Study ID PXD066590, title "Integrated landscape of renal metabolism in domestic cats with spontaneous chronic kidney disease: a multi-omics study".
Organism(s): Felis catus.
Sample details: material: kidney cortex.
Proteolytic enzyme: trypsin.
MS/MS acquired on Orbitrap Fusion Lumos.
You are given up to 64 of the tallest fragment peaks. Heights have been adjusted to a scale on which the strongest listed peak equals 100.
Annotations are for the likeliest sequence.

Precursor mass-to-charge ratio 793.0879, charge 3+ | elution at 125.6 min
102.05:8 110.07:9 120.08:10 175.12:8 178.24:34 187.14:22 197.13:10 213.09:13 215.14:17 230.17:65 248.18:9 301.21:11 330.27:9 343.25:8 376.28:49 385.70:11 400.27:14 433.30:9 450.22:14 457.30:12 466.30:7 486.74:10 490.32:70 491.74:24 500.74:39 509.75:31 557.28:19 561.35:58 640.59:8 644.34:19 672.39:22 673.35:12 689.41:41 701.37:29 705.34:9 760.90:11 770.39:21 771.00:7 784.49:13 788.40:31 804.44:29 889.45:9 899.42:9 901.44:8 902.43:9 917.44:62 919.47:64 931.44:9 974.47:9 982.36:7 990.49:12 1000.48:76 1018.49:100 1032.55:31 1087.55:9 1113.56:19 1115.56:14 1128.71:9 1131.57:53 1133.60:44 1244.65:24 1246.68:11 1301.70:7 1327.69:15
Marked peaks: 376.28 [y1 +K[TMT6plex]], 490.32 [y2 +N], 561.35 [y3 +A], 689.41 [y4 +Q], 804.44 [y5 +D], 919.47 [y6 +D], 1032.55 [y7 +L], 1133.60 [y8 +T], 1246.68 [y9 +L], 301.21 [b1 +[TMT6plex]-A], 400.27 [b2 +V], 644.34 [b4 +EN[Deamidated]], 701.37 [b5 +G], 788.40 [b6 +S], 917.44 [b7 +E], 1018.49 [b8 +T], 1131.57 [b9 +L], 1244.65 [b10 +L], 672.39 [y4-NH3], 902.43 [y6-NH3], 770.39 [b6-H2O], 899.42 [b7-H2O], 1000.48 [b8-H2O], 1113.56 [b9-H2O], 1327.69 [b11-H2O], 889.45 [a7], 990.49 [a8], 187.14 [internal TL-CO], 197.13 [internal TL-H2O], 215.14 [internal TL], 102.05 [imm(E)], 230.17 [intact tag]
Sequence: [TMT6plex]-AVEN[Deamidated]GSETLLTLDDQANK[TMT6plex]
ID confidence: 98%
Molecular formula: C95[13C]8H171N23[15N]2O38; Calculated mass: 2376.2426 Da; Intensity explained: 72%; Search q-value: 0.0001; Source protein: PID domain-containing protein (DAB2, A0ABI8A4X8); Protein's organism: Felis catus; Observed mass: 2376.242 Da